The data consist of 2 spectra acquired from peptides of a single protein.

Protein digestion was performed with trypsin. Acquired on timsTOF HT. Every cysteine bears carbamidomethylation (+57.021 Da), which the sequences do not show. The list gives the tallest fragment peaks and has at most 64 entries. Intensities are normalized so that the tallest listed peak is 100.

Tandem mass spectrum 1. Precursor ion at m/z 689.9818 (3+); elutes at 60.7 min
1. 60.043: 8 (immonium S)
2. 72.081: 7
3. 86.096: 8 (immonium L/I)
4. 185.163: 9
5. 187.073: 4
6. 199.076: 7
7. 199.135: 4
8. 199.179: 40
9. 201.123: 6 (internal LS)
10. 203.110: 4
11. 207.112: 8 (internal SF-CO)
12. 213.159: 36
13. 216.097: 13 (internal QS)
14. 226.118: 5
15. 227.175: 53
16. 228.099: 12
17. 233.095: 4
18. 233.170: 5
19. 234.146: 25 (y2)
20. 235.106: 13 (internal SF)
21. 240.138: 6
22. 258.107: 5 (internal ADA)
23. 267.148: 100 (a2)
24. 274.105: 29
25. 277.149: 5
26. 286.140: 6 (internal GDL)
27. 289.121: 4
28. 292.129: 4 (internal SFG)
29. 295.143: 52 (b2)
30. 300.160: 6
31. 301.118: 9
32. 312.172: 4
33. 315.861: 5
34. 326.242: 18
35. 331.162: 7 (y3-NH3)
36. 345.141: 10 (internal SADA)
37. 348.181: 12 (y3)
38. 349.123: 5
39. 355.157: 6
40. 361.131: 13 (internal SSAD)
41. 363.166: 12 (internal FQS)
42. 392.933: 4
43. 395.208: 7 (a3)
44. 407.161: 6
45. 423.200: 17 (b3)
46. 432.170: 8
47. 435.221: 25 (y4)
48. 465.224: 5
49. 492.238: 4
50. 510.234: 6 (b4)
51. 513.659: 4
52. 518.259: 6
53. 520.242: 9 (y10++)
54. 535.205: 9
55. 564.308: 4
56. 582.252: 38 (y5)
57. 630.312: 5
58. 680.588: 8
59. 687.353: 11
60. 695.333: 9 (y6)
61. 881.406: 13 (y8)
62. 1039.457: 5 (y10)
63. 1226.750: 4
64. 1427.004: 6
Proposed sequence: FFQSFGDLSSADAIM(ox)SNSK
Assignment confidence: confident

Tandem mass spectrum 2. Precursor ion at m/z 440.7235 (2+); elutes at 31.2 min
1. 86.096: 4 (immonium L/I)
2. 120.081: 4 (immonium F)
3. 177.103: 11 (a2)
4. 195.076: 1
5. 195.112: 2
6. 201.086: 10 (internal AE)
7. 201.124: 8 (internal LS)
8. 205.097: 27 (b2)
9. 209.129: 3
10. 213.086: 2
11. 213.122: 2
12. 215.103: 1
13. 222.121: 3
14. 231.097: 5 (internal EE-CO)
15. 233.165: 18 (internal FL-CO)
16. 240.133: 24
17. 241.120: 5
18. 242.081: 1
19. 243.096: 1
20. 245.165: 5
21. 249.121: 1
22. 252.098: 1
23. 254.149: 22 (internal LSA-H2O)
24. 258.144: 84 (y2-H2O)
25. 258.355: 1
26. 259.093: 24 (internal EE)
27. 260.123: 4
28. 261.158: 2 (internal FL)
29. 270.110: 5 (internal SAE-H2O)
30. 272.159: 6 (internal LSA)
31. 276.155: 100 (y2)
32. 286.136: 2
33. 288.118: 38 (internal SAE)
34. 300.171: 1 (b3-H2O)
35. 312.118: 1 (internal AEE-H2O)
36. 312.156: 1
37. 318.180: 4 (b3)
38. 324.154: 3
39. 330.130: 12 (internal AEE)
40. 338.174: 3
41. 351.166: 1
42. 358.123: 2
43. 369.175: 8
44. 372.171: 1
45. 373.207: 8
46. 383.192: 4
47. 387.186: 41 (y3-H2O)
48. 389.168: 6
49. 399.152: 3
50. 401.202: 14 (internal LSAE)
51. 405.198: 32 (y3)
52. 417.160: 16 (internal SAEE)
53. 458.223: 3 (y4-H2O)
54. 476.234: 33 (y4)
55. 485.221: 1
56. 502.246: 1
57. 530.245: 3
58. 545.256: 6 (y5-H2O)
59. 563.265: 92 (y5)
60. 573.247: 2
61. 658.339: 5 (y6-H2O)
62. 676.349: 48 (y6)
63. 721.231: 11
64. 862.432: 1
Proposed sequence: GFLSAEEK
Assignment confidence: confident

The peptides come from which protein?
Globin A1 (GLNA1, M3WVZ4, Felis catus).

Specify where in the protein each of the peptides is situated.
GFLSAEEK (2-9), FFQSFGDLSSADAIMSNSK (42-60).

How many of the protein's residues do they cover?
27 of 147 residues covered (18%).